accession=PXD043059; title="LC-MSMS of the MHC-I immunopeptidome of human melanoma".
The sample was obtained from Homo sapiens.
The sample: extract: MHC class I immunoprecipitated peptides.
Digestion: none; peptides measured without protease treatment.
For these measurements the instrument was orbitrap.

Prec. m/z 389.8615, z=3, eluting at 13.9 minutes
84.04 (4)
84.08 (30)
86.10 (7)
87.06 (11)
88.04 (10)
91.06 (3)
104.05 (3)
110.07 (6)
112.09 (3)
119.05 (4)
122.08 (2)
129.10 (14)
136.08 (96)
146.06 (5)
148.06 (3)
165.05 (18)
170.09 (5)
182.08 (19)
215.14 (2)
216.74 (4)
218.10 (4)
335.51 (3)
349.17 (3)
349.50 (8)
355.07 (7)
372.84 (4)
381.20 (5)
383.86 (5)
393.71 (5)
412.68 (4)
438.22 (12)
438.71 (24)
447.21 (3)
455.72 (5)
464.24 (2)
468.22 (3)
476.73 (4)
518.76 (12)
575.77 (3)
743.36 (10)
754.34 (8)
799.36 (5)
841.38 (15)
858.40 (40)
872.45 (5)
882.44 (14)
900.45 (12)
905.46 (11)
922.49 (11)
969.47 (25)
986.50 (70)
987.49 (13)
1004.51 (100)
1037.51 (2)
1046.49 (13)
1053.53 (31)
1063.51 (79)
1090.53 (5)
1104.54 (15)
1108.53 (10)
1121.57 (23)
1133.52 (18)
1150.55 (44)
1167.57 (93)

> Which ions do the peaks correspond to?
- 84.04: Imm-Q-NH3
- 84.08: Imm-K-NH3
- 87.06: a1
- 88.04: Imm-D
- 104.05: Imm-M
- 112.09: Imm-R-NH3
- 136.08: Imm-Y
- 182.08: y1
- 218.10: a2
- 383.86: precursor-H2O+++
- 518.76: y8-NH3++
- 743.36: b6
- 841.38: b7-NH3
- 858.40: b7
- 905.46: y7-NH3
- 922.49: y7
- 969.47: b8-NH3
- 986.50: b8
- 1053.53: y8
- 1167.57: precursor

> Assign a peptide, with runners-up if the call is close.
NMRQGRDKY
P(correct): 0.95
Also possible: none

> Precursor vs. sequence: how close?
Theoretical m/z 389.8611; mass error +1.0 ppm.